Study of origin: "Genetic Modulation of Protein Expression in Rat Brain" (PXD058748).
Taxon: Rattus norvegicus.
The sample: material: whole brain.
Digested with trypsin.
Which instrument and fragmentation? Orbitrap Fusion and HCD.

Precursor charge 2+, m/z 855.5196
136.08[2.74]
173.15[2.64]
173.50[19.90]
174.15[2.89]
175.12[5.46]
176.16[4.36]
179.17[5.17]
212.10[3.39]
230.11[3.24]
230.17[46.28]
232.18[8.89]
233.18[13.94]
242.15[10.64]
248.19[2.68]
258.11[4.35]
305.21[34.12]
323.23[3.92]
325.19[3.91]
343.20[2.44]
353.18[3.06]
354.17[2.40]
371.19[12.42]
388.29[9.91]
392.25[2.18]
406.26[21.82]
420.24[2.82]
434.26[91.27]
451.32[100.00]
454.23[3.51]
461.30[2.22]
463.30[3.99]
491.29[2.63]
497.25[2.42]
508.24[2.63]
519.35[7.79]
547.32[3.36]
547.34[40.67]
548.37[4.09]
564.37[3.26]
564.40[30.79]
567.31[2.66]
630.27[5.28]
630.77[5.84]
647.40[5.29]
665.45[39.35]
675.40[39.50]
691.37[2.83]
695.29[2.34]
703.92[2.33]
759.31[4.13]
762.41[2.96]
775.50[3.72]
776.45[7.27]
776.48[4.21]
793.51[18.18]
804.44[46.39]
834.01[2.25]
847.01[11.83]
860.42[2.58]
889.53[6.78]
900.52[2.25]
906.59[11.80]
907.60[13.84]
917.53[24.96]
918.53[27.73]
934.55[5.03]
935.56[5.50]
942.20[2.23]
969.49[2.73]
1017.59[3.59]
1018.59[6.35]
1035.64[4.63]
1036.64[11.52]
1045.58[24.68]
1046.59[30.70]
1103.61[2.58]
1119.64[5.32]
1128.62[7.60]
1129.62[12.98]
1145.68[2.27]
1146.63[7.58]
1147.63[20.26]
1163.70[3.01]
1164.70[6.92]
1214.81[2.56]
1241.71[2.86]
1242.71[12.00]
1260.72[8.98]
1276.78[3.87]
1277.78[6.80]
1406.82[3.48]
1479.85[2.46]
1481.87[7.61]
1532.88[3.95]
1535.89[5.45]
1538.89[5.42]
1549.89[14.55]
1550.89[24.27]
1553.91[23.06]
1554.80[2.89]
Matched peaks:
  212.10 int. QT-H2O
  230.11 int. QT
  242.15 int. LQ
  258.11 int. QE
  305.21 tag ion
  325.19 int. LQT-H2O
  343.20 int. LQT
  353.18 int. LQE-H2O
  371.19 int. LQE
  406.26 a1
  434.26 b1
  451.32 y1
  519.35 a2
  547.34 b2
  564.40 y2
  647.40 a3
  665.45 y3
  675.40 b3
  775.50 y4-H2O
  776.45 a4
  776.48 y4-NH3
  793.51 y4
  804.44 b4
  847.01 precursor-NH3 2+
  889.53 a5
  906.59 y5
  917.53 b5
  918.53 b5 M+1
  1017.59 a6
  1035.64 y6
  1045.58 b6
  1046.59 b6 M+1
  1128.62 b7-H2O
  1145.68 y7-H2O
  1146.63 b7
  1163.70 y7
  1241.71 b8-H2O
  1276.78 y8
Candidate: [+304.2071]-ELQELQTIK[+304.2071] [0.99]
Modifications: a TMTpro tag on the N-terminus and a TMTpro tag on K9 | Precursor mass error: +1.5 ppm | Bonds covered: 8 of 8 | Organism: Rattus norvegicus | Measured neutral mass: 1709.025 Da